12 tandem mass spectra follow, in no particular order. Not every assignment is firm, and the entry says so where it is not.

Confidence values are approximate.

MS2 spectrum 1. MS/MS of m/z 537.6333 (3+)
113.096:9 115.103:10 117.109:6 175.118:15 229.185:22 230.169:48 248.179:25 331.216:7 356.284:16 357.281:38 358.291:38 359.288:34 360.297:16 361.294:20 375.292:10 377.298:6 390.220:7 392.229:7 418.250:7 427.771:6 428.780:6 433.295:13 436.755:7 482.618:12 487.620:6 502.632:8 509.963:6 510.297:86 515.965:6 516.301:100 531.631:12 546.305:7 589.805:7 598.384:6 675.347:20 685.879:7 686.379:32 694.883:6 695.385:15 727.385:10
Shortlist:
* [+229.1629]-LSHGDRAPDGK[+229.1629] (0.45)
Fragment assignments:
- y2, 433.30
- y6++, 436.76
- b9++, 589.81
- parent-H2O+++, 531.63
- intact tag, 230.17

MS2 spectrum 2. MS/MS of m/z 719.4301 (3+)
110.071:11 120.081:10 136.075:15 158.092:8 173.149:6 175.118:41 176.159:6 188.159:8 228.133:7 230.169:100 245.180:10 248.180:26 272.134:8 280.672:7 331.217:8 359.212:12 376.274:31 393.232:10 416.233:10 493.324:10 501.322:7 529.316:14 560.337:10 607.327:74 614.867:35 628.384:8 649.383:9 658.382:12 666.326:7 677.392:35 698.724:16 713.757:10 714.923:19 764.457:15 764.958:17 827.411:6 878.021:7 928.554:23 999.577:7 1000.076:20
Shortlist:
* [+229.1629]-EGIVK[+229.1629]QDSLVINLNR (0.99)
Calculated monoisotopic mass: 2155.2730 Da
Mass error: -2.1 ppm
Matched intensity: 54%
Bond coverage: 11 of 14
Order not shown by the fragments: Q6-D7, I11-N12, L13-N14
Fragment assignments:
- y1, 175.12
- y8, 928.55
- y11++, 764.96
- b1, 359.21
- b2, 416.23
- b3, 529.32
- b4, 628.38
- b5++, 493.32
- b7++, 614.87
- b8++, 658.38
- b9++, 714.92
- b10++, 764.46
- b12++, 878.02
- y1-NH3, 158.09
- y2-NH3, 272.13
- b8-H2O++, 649.38
- a1, 331.22
- a3, 501.32
- parent-NH3+++, 713.76
- intact tag, 230.17

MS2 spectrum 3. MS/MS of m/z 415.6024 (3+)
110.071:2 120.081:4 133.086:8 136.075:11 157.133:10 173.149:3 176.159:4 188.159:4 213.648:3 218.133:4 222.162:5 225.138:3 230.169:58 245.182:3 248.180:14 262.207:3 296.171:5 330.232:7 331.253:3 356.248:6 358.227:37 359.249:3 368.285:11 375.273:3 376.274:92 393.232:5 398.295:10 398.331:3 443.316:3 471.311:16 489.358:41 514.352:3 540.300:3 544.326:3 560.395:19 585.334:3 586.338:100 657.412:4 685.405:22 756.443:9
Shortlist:
* [+229.1629]-QIDVAIK[+229.1629] (0.99)
Calculated monoisotopic mass: 1243.7906 Da
Mass error: -4.2 ppm
Matched intensity: 75%
Bond coverage: 6 of 6
Order not shown by the fragments: none
Fragment assignments:
- y1, 376.27
- y2, 489.36
- y2++, 245.18
- y3, 560.40
- y4++, 330.23
- b1, 358.23
- b2, 471.31
- b3, 586.34
- b4, 685.41
- b5, 756.44
- y1-NH3, 359.25
- a2, 443.32
- a4, 657.41
- intact tag, 230.17

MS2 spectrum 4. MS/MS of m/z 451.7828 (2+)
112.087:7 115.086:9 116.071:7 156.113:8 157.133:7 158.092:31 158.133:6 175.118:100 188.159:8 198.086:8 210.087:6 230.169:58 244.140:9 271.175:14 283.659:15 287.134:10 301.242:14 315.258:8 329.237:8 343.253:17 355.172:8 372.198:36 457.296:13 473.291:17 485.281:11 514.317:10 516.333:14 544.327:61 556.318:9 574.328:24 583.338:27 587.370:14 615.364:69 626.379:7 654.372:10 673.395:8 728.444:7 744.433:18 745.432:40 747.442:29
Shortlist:
* [+229.1629]-VGSAALR (0.98)
Calculated monoisotopic mass: 901.5548 Da
Mass error: -4.2 ppm
Matched intensity: 58%
Bond coverage: 5 of 6
Order not shown by the fragments: G2-S3
Fragment assignments:
- y1, 175.12
- y6, 574.33
- b1, 329.24
- b3, 473.29
- b4, 544.33
- b5, 615.36
- b6, 728.44
- y1-NH3, 158.09
- y2-NH3, 271.18
- y6-H2O, 556.32
- a1, 301.24
- a4, 516.33
- a5, 587.37
- int(GSAA), 287.13
- immonium R-NH3, 112.09
- intact tag, 230.17

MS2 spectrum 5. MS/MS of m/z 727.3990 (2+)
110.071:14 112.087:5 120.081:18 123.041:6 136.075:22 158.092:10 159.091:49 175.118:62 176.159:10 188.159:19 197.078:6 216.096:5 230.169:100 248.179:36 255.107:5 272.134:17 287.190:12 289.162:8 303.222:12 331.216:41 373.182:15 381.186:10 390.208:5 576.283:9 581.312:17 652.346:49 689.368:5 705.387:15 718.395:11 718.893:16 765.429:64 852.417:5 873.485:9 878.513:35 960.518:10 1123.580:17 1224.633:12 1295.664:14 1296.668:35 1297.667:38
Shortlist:
* [+229.1629]-TYSALIWTNR (0.99)
Calculated monoisotopic mass: 1452.7928 Da
Mass error: -6.4 ppm
Matched intensity: 70%
Bond coverage: 9 of 9
Order not shown by the fragments: none
Fragment assignments:
- y1, 175.12
- y2, 289.16
- y3, 390.21
- y4, 576.28
- y5, 689.37
- y7, 873.49
- y8, 960.52
- y9, 1123.58
- b1, 331.22
- b3, 581.31
- b4, 652.35
- b5, 765.43
- b6, 878.51
- y1-NH3, 158.09
- y2-NH3, 272.13
- y3-NH3, 373.18
- a1, 303.22
- parent-H2O++, 718.40
- parent-NH3++, 718.89
- int(TN), 216.10
- immonium R-NH3, 112.09
- immonium Y, 136.08
- immonium W, 159.09
- intact tag, 230.17

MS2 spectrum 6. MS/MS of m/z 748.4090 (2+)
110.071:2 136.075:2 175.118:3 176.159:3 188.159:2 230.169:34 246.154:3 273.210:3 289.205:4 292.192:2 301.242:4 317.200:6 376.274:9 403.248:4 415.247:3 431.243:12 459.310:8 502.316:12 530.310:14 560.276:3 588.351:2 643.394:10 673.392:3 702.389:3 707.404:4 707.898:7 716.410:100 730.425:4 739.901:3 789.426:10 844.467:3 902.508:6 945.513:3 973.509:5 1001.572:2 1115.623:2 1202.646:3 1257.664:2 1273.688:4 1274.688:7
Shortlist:
* [+229.1629]-SNVLSNEM[+15.9949]K[+229.1629] (0.99)
Calculated monoisotopic mass: 1494.8118 Da
Mass error: -5.6 ppm
Matched intensity: 81%
Bond coverage: 8 of 8
Order not shown by the fragments: none
Fragment assignments:
- y1, 376.27
- b1, 317.20
- b2, 431.24
- b3, 530.31
- b4, 643.39
- b5, 730.43
- b6, 844.47
- b7, 973.51
- y2-CH4SO, 459.31
- y3-CH4SO, 588.35
- y4-CH4SO, 702.39
- y5-CH4SO, 789.43
- y6-CH4SO, 902.51
- y7-CH4SO, 1001.57
- y8-CH4SO, 1115.62
- a1, 289.21
- a2, 403.25
- a3, 502.32
- a7, 945.51
- parent-CH4SO++, 716.41
- parent-NH3++, 739.90
- intact tag, 230.17

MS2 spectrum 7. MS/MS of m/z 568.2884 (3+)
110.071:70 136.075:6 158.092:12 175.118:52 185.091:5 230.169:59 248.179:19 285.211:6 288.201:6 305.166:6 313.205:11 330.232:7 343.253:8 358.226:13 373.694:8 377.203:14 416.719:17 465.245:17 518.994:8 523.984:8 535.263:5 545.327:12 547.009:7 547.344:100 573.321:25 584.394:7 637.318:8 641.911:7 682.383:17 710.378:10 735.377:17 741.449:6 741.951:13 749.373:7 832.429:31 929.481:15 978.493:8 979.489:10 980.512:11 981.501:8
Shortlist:
* [+229.1629]-M[+15.9949]PYHPPSLC[+57.0215]SLR (0.99)
Calculated monoisotopic mass: 1701.8534 Da
Mass error: -5.9 ppm
Matched intensity: 54%
Bond coverage: 8 of 11
Order not shown by the fragments: P2-Y3, S7-L8, C9-S10
Fragment assignments:
- y1, 175.12
- y2, 288.20
- y4, 535.26
- y6, 735.38
- y7, 832.43
- y7++, 416.72
- y8, 929.48
- y8++, 465.25
- b1, 377.20
- b3, 637.32
- y1-NH3, 158.09
- b3-CH4SO, 573.32
- b4-CH4SO, 710.38
- immonium H, 110.07
- immonium Y, 136.08
- intact tag, 230.17

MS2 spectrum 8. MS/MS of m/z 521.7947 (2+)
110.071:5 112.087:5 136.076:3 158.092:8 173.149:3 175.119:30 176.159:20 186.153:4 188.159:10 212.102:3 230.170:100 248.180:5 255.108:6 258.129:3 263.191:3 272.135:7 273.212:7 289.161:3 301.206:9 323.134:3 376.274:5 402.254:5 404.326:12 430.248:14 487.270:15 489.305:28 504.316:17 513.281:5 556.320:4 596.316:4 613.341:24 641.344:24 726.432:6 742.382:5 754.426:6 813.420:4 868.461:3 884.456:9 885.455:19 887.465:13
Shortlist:
* [+229.1629]-AEGPGLNR (0.99)
Calculated monoisotopic mass: 1041.5770 Da
Mass error: -2.1 ppm
Matched intensity: 61%
Bond coverage: 6 of 7
Order not shown by the fragments: P4-G5
Fragment assignments:
- y1, 175.12
- y2, 289.16
- y5, 556.32
- y6, 613.34
- y7, 742.38
- b1, 301.21
- b2, 430.25
- b3, 487.27
- b5, 641.34
- b6, 754.43
- y1-NH3, 158.09
- y2-NH3, 272.14
- y6-NH3, 596.32
- a1, 273.21
- a6, 726.43
- parent-NH3++, 513.28
- int(GPG), 212.10
- immonium R-NH3, 112.09
- intact tag, 230.17

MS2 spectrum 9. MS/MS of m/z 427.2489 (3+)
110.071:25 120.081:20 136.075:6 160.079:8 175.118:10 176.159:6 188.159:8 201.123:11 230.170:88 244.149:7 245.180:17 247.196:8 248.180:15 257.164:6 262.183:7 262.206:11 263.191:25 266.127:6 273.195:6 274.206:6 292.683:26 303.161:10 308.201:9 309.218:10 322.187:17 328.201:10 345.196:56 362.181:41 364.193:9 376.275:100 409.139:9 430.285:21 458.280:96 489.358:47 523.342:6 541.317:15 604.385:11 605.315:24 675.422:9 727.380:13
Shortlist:
* [+229.1629]-DLM[+15.9949]ADLK[+229.1629] (0.99)
Calculated monoisotopic mass: 1278.7259 Da
Mass error: -0.8 ppm
Matched intensity: 60%
Bond coverage: 6 of 6
Order not shown by the fragments: none
Fragment assignments:
- y1, 376.28
- y2, 489.36
- y2++, 245.18
- y3, 604.39
- y4, 675.42
- b1, 345.20
- b2, 458.28
- b3, 605.32
- b3-CH4SO, 541.32
- b5-CH4SO, 727.38
- a2, 430.29
- intact tag, 230.17

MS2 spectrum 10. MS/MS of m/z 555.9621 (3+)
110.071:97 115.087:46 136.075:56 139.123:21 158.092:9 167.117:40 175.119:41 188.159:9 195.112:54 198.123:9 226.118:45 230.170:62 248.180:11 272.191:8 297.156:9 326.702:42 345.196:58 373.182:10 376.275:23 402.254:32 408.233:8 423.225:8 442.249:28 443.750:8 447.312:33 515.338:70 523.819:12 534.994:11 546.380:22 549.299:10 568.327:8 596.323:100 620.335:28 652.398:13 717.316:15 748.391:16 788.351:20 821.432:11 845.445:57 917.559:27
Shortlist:
* [+229.1629]-DPPGPQPQASSSIR (0.99)
Calculated monoisotopic mass: 1664.8685 Da
Mass error: -2.4 ppm
Matched intensity: 38%
Bond coverage: 8 of 13
Order not shown by the fragments: P3-G4, P5-Q6, S10-I13
Fragment assignments:
- y1, 175.12
- y5, 549.30
- y6, 620.34
- y7, 748.39
- y8, 845.45
- y8++, 423.23
- b1, 345.20
- b2, 442.25
- b4, 596.32
- b6, 821.43
- y1-NH3, 158.09
- a4, 568.33
- int(PQA), 297.16
- intact tag, 230.17

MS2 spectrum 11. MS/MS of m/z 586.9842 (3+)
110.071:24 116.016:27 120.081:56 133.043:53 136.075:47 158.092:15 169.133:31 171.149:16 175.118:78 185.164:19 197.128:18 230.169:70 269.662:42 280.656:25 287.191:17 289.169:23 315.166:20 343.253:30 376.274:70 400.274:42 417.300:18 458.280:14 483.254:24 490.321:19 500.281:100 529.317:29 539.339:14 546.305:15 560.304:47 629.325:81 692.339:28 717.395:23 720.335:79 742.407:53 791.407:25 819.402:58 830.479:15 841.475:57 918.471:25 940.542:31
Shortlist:
* [+229.1629]-GLC[+57.0215]C[+57.0215]VVVLEPVER (0.99)
Calculated monoisotopic mass: 1757.9371 Da
Mass error: -3.6 ppm
Matched intensity: 64%
Bond coverage: 10 of 12
Order not shown by the fragments: P10-E12
Fragment assignments:
- y1, 175.12
- y4, 500.28
- y5, 629.33
- y5++, 315.17
- y6, 742.41
- y7, 841.48
- y8, 940.54
- b1, 287.19
- b2, 400.27
- b3, 560.30
- b4, 720.34
- b5, 819.40
- b6, 918.47
- y1-NH3, 158.09
- y4-NH3, 483.25
- a4, 692.34
- a5, 791.41
- int(PV-CO), 169.13
- int(PV), 197.13
- immonium C(cam), 133.04
- intact tag, 230.17

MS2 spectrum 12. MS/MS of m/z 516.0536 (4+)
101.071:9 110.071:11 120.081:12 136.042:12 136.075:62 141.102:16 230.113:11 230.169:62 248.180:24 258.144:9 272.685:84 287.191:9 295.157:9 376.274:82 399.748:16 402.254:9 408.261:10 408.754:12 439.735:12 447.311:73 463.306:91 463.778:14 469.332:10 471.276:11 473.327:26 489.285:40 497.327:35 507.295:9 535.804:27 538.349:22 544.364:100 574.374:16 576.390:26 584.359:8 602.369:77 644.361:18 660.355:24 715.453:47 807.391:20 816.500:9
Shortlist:
* [+229.1629]-ATSLLTQSGLASSAPAK[+229.1629] (0.99)
Calculated monoisotopic mass: 2060.1883 Da
Mass error: -1.5 ppm
Matched intensity: 56%
Bond coverage: 8 of 16
Order not shown by the fragments: A1-T2, Q7-A14
Fragment assignments:
- y1, 376.27
- y2, 447.31
- y3, 544.36
- y3++, 272.69
- b2, 402.25
- b3, 489.29
- b4, 602.37
- b5, 715.45
- b6, 816.50
- y9-NH3++, 507.30
- b3-H2O, 471.28
- b4-H2O, 584.36
- a4, 574.37
- int(TQ), 230.11
- int(SGL), 258.14
- immonium Q, 101.07
- intact tag, 230.17

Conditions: The biological source of the sample is Mus musculus. Conditions of this sample: material: CD4+ T cell blasts; extract: streptavidin affinity purification; mixed: p110δ-AviTag vs control pull-down, unstimulated vs TCR-stimulated. Enzymatic digestion was performed using trypsin. Instrument: Q Exactive Plus (fragmentation by HCD).